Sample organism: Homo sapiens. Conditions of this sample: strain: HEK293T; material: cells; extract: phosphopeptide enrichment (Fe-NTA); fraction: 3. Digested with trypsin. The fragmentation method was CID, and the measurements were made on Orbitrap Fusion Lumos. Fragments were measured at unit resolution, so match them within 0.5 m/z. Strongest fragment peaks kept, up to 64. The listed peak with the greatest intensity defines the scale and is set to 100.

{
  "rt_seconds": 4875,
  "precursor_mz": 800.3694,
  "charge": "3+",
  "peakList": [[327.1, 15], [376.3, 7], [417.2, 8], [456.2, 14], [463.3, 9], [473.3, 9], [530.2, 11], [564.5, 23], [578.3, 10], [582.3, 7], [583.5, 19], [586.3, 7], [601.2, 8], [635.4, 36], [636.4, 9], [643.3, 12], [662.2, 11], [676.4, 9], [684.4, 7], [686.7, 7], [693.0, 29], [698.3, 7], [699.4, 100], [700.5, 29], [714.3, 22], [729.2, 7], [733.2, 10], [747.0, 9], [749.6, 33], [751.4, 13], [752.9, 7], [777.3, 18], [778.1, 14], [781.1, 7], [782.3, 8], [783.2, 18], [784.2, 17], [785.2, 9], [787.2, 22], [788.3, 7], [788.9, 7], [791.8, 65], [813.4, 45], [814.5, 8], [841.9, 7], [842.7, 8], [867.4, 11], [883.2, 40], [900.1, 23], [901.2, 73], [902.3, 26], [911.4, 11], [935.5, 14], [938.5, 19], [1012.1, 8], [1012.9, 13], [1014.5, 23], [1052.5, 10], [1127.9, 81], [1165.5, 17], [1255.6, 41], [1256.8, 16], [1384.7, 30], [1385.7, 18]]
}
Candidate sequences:
* [+42.0106]-MEGGLADGEPDRTS[+79.9663]LLGDSK[+229.1629] [likely]
* [+42.0106]-MEGGLADGEPDRT[+79.9663]SLLGDSK[+229.1629] [unlikely]
The doubt is over which residue is modified.
Protein match: Oxysterol-binding protein-related protein 8 (OSBPL8, Q9BZF1); Precursor neutral mass: 2398.086 Da
Annotated peaks (best match): 883.2 [b16++]; 635.4 [y4]; 749.6 [y11++]; 900.1 [y14++]; 777.3 [b15-H3PO4++]; 935.5 [y15++]; 911.4 [b17++]; 530.2 [b5]; 578.3 [y3]; 463.3 [y2]; 636.4 [y4 isotope]; 601.2 [b6]; 842.7 [y13++]; 417.2 [b4]; 686.7 [b13++]; 376.3 [y1]; 698.3 [b7-H2O]